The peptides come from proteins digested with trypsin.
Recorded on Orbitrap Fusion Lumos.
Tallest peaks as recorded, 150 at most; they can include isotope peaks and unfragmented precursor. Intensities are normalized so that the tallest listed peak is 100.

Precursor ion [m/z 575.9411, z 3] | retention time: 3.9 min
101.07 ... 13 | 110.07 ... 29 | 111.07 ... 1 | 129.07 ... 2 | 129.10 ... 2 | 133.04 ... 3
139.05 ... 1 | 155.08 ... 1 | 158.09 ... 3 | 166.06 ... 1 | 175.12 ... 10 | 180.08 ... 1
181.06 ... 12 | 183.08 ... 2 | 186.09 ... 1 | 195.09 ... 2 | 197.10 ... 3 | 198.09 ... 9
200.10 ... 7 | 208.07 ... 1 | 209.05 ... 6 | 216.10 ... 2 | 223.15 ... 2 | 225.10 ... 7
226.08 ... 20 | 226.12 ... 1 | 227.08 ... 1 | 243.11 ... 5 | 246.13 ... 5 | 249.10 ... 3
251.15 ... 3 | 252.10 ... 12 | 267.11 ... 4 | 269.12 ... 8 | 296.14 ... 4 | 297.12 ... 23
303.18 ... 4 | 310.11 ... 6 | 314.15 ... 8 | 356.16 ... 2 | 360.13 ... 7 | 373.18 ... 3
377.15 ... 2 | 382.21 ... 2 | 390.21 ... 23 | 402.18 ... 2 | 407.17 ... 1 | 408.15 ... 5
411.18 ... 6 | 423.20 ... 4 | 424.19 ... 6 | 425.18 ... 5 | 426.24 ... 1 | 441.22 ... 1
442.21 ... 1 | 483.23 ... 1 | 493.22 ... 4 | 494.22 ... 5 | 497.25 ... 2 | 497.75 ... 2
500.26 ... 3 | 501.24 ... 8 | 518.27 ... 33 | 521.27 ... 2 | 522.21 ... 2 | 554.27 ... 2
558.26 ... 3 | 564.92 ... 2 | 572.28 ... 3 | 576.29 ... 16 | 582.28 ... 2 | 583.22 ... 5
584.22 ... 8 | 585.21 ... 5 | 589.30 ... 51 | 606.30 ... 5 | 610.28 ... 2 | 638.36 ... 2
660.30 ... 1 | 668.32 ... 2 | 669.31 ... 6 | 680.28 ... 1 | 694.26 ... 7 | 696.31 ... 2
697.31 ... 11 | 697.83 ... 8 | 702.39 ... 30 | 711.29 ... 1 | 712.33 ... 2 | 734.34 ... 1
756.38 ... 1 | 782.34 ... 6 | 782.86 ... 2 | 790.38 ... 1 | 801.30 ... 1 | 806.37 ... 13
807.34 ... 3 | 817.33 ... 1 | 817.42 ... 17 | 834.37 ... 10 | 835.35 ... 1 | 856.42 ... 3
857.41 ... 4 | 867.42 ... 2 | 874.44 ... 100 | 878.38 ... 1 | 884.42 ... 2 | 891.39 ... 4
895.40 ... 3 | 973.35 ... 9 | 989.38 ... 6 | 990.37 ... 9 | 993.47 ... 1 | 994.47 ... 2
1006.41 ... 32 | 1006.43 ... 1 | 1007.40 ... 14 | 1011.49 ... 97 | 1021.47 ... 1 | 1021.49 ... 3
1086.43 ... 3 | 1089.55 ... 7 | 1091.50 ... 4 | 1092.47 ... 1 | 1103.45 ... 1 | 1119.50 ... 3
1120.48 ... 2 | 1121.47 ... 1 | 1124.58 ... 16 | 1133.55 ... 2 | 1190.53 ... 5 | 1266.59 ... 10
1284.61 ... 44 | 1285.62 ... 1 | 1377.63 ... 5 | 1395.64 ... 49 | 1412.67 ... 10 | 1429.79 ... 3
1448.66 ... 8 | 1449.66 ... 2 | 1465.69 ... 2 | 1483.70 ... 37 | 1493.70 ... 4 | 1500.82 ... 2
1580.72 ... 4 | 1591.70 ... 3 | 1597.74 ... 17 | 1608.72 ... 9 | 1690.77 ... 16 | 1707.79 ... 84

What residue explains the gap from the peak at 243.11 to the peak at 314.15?
A residue mass of 71.04, that of alanine (A), matches the observed gap of 71.04.

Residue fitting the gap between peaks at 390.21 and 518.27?
With a residue mass of 128.06, glutamine (Q) matches the gap of 128.06.

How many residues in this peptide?
15 amino acid residues.

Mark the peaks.
y1 +R = 175.12; y2 +Q = 303.18; y3 +S = 390.21; y4 +Q = 518.27; y5 +A = 589.30; y6 +I = 702.39; y7 +D = 817.42; y8 +G = 874.44; y9 +H = 1011.49; y10 +L = 1124.58; y11 +C(cam) = 1284.61; y12 +Q = 1412.67; y13 +A = 1483.70; y14 +N = 1597.74; b2 +QN = 243.11; b3 +A = 314.15; b4 +Q = 442.21; y1-NH3 = 158.09; y3-NH3 = 373.18; y4-H2O = 500.26; y4-NH3 = 501.24; y5-NH3 = 572.28; y8-H2O = 856.42; y8-NH3 = 857.41; y9-NH3 = 994.47; y9-H2O²⁺ = 497.25; y11-H2O = 1266.59; y12-NH3 = 1395.64; y12-H2O²⁺ = 697.83; y13-H2O = 1465.69; y14-NH3 = 1580.72; y14-H2O²⁺ = 790.38; b2-H2O = 225.10; b2-NH3 = 226.08; b3-H2O = 296.14; b3-NH3 = 297.12; b4-H2O = 424.19; b4-NH3 = 425.18; b5-H2O = 584.22; b5-NH3 = 585.21; b6-H2O = 697.31; b7-H2O = 834.37; b7-NH3 = 835.35; b8-H2O = 891.39; b9-H2O = 1006.41; b9-NH3 = 1007.40; b10-H2O = 1119.50; b10-NH3 = 1120.48; b11-H2O = 1190.53; b12-NH3²⁺ = 660.30; a1 = 101.07; internal NA = 186.09; internal HG = 195.09; internal QS-H2O = 198.09; internal AQ = 200.10; internal QS = 216.10; internal LH-CO = 223.15; internal LH = 251.15; internal HGD = 310.11; internal AQC(cam) = 360.13; internal QC(cam)L = 402.18; internal C(cam)LH = 411.18; internal LHGD = 423.20; imm. H = 110.07; imm. C(cam) = 133.04; imm. H iso1 = 111.07; b2-NH3 iso1 = 227.08; y11 iso1 = 1285.62

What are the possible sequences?
QNAQC(cam)LHGDIAQSQR
Confidence: high
Other possibilities: none found

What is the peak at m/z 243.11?
m/z 243.11 is labelled b2, which refers to the first 2 residues (QN), charge 1+.

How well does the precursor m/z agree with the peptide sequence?
+0.1 ppm, based on a calculated m/z of 575.9410.

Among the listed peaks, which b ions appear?
b2, b3 and b4.